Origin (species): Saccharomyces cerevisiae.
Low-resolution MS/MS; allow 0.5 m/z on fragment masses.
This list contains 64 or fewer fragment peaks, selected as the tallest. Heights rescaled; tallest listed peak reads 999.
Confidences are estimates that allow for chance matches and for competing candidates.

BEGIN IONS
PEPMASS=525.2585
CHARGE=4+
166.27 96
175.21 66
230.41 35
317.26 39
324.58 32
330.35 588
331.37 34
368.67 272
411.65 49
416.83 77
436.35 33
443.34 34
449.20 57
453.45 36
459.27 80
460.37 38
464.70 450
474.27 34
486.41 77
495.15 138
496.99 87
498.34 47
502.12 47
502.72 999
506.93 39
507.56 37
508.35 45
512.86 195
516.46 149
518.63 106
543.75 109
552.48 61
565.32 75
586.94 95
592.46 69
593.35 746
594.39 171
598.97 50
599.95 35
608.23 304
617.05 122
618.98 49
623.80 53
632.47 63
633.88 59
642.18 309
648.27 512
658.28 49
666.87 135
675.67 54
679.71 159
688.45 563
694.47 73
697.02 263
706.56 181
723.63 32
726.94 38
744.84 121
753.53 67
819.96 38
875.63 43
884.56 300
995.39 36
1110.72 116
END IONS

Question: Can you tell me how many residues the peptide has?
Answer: Number of residues: 13.

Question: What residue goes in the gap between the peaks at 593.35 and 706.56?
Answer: Here the gap is 113.21, a match for leucine or isoleucine (L/I) with its residue mass of 113.08.

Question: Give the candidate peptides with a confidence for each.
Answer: {"(+229.16)-SFELC(+57.02)EDRWWERR": "confident"}

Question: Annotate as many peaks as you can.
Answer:
166.27	y2^2
175.21	y1
317.26	b1
330.35	y6^3
368.67	y7^3
416.83	y5^2
436.35	a2
495.15	y6^2
502.72	y10^3
543.75	y7-18^2 or y7-17^2
552.48	y7^2
593.35	b3
594.39	b3 M+1
617.05	y8^2
633.88	b8^2
642.18	b12^3
697.02	y9^2
706.56	b4
726.94	b9^2
744.84	y10-18^2 or y10-17^2
753.53	y10^2
819.96	b10^2
884.56	b11^2
1110.72	b7

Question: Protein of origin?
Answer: Kelch repeat-containing protein 3 (KEL3, Q08979), residues 610 to 622.

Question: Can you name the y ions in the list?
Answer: y1, y2, y5, y6, y7, y8, y9 and y10.